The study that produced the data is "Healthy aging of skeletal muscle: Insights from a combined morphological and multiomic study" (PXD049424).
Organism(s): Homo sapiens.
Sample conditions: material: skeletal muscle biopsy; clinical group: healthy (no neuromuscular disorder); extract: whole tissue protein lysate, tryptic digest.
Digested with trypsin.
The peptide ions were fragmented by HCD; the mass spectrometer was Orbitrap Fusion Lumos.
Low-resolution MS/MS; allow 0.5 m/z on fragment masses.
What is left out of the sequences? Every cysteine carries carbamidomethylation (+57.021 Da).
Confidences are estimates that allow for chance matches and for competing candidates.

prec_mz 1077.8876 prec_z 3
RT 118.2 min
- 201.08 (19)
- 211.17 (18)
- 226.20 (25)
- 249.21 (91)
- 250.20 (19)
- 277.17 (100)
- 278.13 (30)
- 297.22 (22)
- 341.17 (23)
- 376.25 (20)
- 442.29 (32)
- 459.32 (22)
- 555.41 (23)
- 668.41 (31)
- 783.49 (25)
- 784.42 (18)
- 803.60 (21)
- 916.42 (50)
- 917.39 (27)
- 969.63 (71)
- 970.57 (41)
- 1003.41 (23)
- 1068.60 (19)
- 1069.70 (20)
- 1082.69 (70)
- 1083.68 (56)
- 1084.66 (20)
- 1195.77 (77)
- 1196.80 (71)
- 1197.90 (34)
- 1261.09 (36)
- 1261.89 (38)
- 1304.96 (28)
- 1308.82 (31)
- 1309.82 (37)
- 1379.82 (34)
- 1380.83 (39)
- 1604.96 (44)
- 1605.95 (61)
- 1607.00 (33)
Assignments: 341.17 is y3 +GHK | 442.29 is y4 +T | 555.41 is y5 +L | 668.41 is y6 +I | 783.49 is y7 +D | 969.63 is y8 +W | 1082.69 is y9 +I | 1195.77 is y10 +I | 1308.82 is y11 +I | 1379.82 is y12 +A | 1604.96 is y14 +PQ | 1261.09 is y22²⁺ | 277.17 is b2 +YL | 376.25 is b3 +V | 459.32 is b4-H2O | 249.21 is a2 | 970.57 is y8 13C | 1083.68 is y9 13C | 1196.80 is y10 13C
Call: YLVTFSPLMDTQDDPQAIIIWDILTGHK with an M+1 precursor
Assignment confidence: 45%
Runners-up: YLVTFSPLMDTQDDPQ(deam)AIIIWDILTGHK [35%]
Precursor neutral mass: 3230.641 Da (M+1 peak)